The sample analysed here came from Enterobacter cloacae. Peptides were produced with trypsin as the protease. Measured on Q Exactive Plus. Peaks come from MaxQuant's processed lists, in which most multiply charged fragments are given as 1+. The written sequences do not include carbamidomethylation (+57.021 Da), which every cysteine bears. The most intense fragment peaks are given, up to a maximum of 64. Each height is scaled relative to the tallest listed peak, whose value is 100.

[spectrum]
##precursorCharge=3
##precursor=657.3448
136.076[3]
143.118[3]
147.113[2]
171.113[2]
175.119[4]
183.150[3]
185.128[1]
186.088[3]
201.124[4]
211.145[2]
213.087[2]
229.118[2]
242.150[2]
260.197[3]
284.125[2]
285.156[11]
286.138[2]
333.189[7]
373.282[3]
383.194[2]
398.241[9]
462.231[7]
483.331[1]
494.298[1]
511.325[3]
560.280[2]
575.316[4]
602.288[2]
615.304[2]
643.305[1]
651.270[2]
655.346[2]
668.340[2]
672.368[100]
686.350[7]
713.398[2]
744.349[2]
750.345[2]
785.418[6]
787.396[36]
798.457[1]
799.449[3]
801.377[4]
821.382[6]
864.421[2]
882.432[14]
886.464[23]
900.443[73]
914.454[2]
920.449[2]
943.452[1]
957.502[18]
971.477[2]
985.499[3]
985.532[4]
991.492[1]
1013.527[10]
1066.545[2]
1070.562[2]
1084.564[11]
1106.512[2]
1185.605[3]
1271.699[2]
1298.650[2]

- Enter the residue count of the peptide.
  20 residues long.

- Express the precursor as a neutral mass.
  Subtract 1.00728 from the m/z and multiply the result by 3: 1969.013 Da.

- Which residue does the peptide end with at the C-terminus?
  Arginine, R.

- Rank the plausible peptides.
  VGTGKGDAVDIAVDPIEGTR
Estimated confidence: 99%

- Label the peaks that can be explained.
  143.12 [AV-CO internal] | 171.11 [AV internal] | 175.12 [y1] | 183.15 [PI-CO internal] | 185.13 [IA internal] | 201.12 [DI-CO internal] | 211.15 [PI internal] | 213.09 [DP internal] | 229.12 [DI internal] | 286.14 [DAV internal] | 333.19 [y3] | 383.19 [AVDP internal] | 462.23 [y4] | 575.32 [y5] | 655.35 [y6-NH3] | 668.34 [b8-H2O] | 672.37 [y6] | 686.35 [b8] | 785.42 [b9] | 787.40 [y7] | 882.43 [b10-H2O] | 886.46 [y8] | 900.44 [b10] | 957.50 [y9] | 985.53 [a11] | 1013.53 [b11] | 1066.55 [b12-H2O] | 1084.56 [b12] | 1185.61 [y11] | 1298.65 [b14]

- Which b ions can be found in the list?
  b8, b9, b10, b11, b12 and b14.

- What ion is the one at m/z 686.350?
  The ion at m/z 686.350 is b8, corresponding to the first 8 residues (VGTGKGDA), charge 1+.

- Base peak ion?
  The peak at m/z 672.368 comes from y6, that is, the last 6 residues (PIEGTR), charge 1+.

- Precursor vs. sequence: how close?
  Using the theoretical m/z of 657.3445, one obtains an error of +0.5 ppm.